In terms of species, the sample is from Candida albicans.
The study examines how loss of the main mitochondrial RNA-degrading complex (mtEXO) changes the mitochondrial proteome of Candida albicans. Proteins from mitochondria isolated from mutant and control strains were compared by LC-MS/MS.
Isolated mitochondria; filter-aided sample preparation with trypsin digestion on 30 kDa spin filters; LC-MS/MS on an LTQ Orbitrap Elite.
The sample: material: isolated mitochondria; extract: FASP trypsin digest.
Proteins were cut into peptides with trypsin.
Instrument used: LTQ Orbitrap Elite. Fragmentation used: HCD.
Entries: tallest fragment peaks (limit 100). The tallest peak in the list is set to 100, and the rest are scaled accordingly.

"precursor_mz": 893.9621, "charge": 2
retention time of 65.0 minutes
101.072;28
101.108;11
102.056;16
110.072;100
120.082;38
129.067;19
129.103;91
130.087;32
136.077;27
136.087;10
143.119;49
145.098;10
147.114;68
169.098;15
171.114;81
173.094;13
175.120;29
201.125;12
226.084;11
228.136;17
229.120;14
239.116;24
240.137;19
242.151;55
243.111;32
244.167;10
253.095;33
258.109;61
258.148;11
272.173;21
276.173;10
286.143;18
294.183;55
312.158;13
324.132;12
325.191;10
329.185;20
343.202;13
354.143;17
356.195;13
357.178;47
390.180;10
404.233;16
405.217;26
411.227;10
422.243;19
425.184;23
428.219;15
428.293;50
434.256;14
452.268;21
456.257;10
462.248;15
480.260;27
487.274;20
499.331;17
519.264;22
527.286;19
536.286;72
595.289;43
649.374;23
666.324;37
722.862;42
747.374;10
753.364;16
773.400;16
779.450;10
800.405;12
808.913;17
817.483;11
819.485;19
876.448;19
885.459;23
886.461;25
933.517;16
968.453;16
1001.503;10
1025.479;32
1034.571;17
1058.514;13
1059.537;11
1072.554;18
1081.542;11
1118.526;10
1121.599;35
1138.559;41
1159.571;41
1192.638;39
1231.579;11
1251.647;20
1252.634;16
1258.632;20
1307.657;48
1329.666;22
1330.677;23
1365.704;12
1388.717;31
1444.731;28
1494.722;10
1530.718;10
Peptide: AVATHDASTNGLINQFK
Conf.: 99%
Lower-ranked matches: nothing close
Modifications: none
Formula: C77H123N23O26
Calculated monoisotopic mass: 1785.9010 Da
Precursor mass error: +4.9 ppm
Bond coverage: 15 of 16
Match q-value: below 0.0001
Source protein: Glucose-6-phosphate isomerase (PGI1, P83780)
Position in protein: 530-546
Species: Candida albicans
Annotated peaks: 101.072 [imm. Q] | 101.108 [imm. K] | 110.072 [imm. H] | 120.082 [imm. F] | 129.103 [y1-H2O] | 130.087 [y1-NH3] | 143.119 [a2] | 145.098 [internal-AT-CO] | 147.114 [y1] | 171.114 [b2] | 173.094 [internal-AT] | 228.136 [internal-IN] | 239.116 [internal-TH] | 242.151 [b3] | 243.111 [internal-NQ] | 253.095 [internal-HD] | 276.173 [y2-H2O] | 294.183 [y2] | 324.132 [internal-HDA] | 325.191 [b4-H2O] | 343.202 [b4] | 354.143 [internal-THD] | 356.195 [internal-INQ] | 390.180 [internal-NQF] | 404.233 [y3-H2O] | 405.217 [y3-NH3] | 422.243 [y3] | 425.184 [internal-ATHD] | 452.268 [a5] | 462.248 [b5-H2O] | 480.260 [b5] | 519.264 [y4-NH3] | 536.286 [y4] | 595.289 [b6] | 649.374 [y5] | 666.324 [b7] | 722.862 [y13++] | 747.374 [b15++] | 753.364 [b8] | 773.400 [y14++] | 800.405 [y15-NH3++] | 808.913 [y15++] | 819.485 [y7] | 885.459 [precursor-NH3++] | 933.517 [y8] | 968.453 [b10] | 1025.479 [b11] | 1034.571 [y9] | 1121.599 [y10] | 1138.559 [b12] | 1192.638 [y11] | 1251.647 [b13] | 1307.657 [y12] | 1365.704 [b14] | 1444.731 [y13]